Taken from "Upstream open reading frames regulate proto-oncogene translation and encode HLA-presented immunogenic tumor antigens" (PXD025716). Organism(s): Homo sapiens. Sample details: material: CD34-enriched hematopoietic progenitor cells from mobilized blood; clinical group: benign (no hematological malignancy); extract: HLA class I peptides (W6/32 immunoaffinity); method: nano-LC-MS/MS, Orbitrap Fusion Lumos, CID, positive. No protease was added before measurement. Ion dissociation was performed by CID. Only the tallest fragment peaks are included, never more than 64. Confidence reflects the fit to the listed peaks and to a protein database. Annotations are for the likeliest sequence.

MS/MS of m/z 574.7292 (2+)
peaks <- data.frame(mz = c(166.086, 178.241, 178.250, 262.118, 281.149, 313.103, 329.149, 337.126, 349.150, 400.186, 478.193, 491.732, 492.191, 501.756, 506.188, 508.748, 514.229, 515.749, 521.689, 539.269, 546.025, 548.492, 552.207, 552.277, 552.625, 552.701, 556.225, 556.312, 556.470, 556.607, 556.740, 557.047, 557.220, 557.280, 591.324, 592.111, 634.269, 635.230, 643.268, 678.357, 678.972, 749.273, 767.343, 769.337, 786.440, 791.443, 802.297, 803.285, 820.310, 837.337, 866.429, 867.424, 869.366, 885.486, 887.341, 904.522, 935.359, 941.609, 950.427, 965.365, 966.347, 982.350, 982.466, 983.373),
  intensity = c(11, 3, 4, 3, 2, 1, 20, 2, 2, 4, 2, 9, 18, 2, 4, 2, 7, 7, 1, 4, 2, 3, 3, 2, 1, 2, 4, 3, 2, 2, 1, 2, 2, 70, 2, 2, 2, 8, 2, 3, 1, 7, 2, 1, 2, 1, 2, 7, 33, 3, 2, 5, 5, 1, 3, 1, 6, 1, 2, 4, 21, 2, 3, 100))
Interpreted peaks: b8 983.37, b7 820.31, b8-NH3 966.35, y2 329.15, y1 166.09, b5 635.23, y4 514.23, b7-NH3 803.29, b6 749.27, b8-H2O 965.37, y3 400.19, b4 506.19, y7 887.34, b2 262.12, a4 478.19, b7-H2O 802.30, y5 643.27, a3 349.15
Interpretation: NFDEENAYF (0.99)
Mods: none | Formula: C52H65N11O19 | Monoisotopic mass: 1147.4458 Da | Error: -1.7 ppm | Cleavages seen: 6 of 8 | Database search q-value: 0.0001 | Source protein: ATP-dependent RNA helicase DDX42 (DDX42, Q86XP3) | Location: 68-76 | Protein's organism: Homo sapiens